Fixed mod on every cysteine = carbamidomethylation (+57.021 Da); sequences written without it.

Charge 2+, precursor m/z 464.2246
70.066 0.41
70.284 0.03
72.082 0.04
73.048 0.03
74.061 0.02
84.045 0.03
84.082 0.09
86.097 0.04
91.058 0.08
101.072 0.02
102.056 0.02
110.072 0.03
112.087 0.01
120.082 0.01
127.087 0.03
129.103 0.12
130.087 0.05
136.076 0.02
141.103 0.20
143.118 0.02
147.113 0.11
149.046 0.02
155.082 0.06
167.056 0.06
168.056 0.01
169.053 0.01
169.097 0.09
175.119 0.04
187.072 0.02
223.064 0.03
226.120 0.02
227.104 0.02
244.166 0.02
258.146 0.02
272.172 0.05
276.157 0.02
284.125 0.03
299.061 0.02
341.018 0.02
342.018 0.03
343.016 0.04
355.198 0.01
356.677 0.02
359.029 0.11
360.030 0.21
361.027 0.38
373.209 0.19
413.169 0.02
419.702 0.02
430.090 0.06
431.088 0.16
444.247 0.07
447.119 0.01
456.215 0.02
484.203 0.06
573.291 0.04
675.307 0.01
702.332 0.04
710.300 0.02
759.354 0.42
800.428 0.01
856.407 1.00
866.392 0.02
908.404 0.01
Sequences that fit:
- APGEEAPEK (99%)
Modified residues: none
Formula: C39H62N10O16
Matched intensity: 65%
Backbone bonds with an ion: 8 of 8
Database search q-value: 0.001
Protein: tRNA/rRNA methyltransferase (HWQ14_10905, A0A7H8UEB8)
Residues: 91-99
Order not shown by the fragments: none
Fragment assignments:
70.066	imm. P
84.045	imm. E-H2O
84.082	imm. K-NH3
102.056	imm. E
127.087	internal-PG-CO
129.103	y1-H2O
130.087	y1-NH3
141.103	a2
147.113	y1
155.082	internal-PG
169.097	b2
187.072	internal-GE
226.120	b3
227.104	internal-PE
258.146	y2-H2O
276.157	y2
284.125	internal-PGE
355.198	y3-H2O
373.209	y3
413.169	internal-PGEE
419.702	y8-H2O²⁺
444.247	y4
456.215	a5
484.203	b5
573.291	y5
702.332	y6
759.354	y7
856.407	y8

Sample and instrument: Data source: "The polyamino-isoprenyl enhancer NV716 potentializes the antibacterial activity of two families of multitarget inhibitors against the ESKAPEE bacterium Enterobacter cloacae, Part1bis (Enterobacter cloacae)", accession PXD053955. organism=Enterobacter cloacae. The study tests whether the membrane-permeabilizing enhancer NV716 lets oxadiazolone (OX) and cyclipostin/cyclophostin (CyC) inhibitors act on Enterobacter cloacae. It identifies their protein targets by click-chemistry activity-based protein profiling. Cultures were treated with alkyne probes iBPyneOX or CyC32yne plus NV716, or DMSO plus NV716 as the control. Biotin-clicked proteins were enriched on streptavidin and compared by label-free quantification. Sample details: strain: ATCC 23355; material: cell lysate; extract: streptavidin enrichment of click-labelled proteins. The peptides come from proteins digested with trypsin. Data were collected on Q Exactive Plus. Where isotope peaks gave a fragment's charge, it was converted to its singly charged m/z.